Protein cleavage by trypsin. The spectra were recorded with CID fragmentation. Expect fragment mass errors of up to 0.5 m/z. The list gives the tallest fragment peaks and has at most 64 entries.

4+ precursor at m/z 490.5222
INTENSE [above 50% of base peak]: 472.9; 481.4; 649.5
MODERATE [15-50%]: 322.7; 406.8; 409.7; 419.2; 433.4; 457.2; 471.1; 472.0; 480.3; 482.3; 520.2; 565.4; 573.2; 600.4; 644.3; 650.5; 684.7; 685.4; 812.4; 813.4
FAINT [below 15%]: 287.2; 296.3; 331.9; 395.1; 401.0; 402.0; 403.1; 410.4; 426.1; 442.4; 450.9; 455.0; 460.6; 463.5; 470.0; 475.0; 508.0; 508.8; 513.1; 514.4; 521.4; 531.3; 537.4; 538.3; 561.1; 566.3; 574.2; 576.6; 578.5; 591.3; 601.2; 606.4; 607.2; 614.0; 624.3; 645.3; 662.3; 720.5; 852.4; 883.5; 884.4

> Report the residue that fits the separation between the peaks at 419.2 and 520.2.
The interval measures 101.0 and matches threonine (T), residue mass 101.0.

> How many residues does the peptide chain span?
Residues: 22.

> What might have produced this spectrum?
#1 AAAPKPAAPKPEPAAATSAGGK (99%)

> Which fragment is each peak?
649.5 [b14++], 565.4 [b12++], 457.2 [b15+++], 433.4 [b14+++], 684.7 [b15++], 520.2 [y6], 480.3 [y11++], 409.7 [b13+++], 419.2 [y5], 573.2 [y7-H2O], 720.5 [b16++], 591.3 [y7], 514.4 [b17+++], 662.3 [y8], 331.9 [y8++ or y4], 614.0 [b13++], 574.2 [y7-H2O isotope]

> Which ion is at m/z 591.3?
Identity of m/z 591.3: y7 - the last 7 residues (ATSAGGK), charge 1+.

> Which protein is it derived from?
RRM domain-containing protein (CHLRE_10g466450v5, A0A2K3DC97), residues 651 to 672.

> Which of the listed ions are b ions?
b12, b13, b14, b15, b16 and b17.